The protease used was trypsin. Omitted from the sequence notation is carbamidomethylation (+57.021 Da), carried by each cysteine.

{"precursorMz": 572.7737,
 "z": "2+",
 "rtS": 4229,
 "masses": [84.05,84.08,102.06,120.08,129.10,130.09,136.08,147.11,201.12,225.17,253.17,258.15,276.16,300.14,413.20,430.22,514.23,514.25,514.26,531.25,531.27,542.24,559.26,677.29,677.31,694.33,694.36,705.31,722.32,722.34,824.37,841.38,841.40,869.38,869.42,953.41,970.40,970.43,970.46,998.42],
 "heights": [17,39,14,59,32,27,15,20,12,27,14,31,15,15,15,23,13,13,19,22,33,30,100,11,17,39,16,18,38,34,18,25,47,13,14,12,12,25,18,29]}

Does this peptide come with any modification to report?
No.

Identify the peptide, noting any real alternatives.
RLCEYFEK
Reliability: 0.98
Other possibilities: none close

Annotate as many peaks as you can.
y(1)-17 = 130.09, imm Y = 136.08, y(1) = 147.11, b(2)-17 = 253.17, y(2) = 276.16, b(3)-17 = 413.20, b(3) = 430.22, a(4) = 531.27, b(4)-17 = 542.24, b(4) = 559.26, a(5) = 694.33, b(5)-17 = 705.31, b(5) = 722.32, a(6) = 841.40, b(6) = 869.38, y(7)-18 = 970.43

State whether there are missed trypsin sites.
Missed cleavage count: 1; located after R1.

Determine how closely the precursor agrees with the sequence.
The error is -4.7 ppm relative to the theoretical m/z of 572.7764.

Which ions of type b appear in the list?
b3, b4, b5 and b6.